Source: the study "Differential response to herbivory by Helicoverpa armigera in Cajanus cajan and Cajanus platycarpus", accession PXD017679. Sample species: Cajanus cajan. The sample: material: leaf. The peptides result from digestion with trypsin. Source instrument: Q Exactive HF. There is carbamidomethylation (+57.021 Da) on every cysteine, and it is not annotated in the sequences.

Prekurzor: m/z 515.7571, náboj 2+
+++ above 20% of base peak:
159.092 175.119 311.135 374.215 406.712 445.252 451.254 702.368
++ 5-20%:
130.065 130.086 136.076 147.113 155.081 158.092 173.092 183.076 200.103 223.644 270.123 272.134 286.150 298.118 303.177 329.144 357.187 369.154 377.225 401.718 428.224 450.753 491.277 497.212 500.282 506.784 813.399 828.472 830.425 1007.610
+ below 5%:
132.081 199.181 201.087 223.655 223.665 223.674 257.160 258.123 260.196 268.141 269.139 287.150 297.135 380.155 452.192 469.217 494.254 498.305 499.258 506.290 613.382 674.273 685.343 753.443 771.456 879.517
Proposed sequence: EAQWAAAQR (99%)
Modified residues: none
Chemical formula: C44H67N15O14
Theoretical neutral mass: 1029.4992 Da
Intensity explained: 58%
Bonds covered: 6 of 8
Precursor neutral mass: 1029.500 Da
Residues whose order the peaks leave open: E1-A2, W4-A5
Fragment ions: 702.368 = y6+, 445.252 = y4+, 175.119 = y1+, 374.215 = y3+, 159.092 = immonium W, 311.135 = b3-H2O+, 183.076 = b2-H2O+, 200.103 = int(AQ), 830.425 = y7+, 158.092 = y1-NH3+, 173.092 = a2+, 303.177 = y2+, 497.212 = b4-H2O+, 286.150 = y2-NH3+, 329.144 = b3+, 357.187 = y3-NH3+, 813.399 = y7-NH3+, 428.224 = y4-NH3+, 201.087 = b2+, 258.123 = int(WA), 685.343 = y6-NH3+, 499.258 = y5-NH3+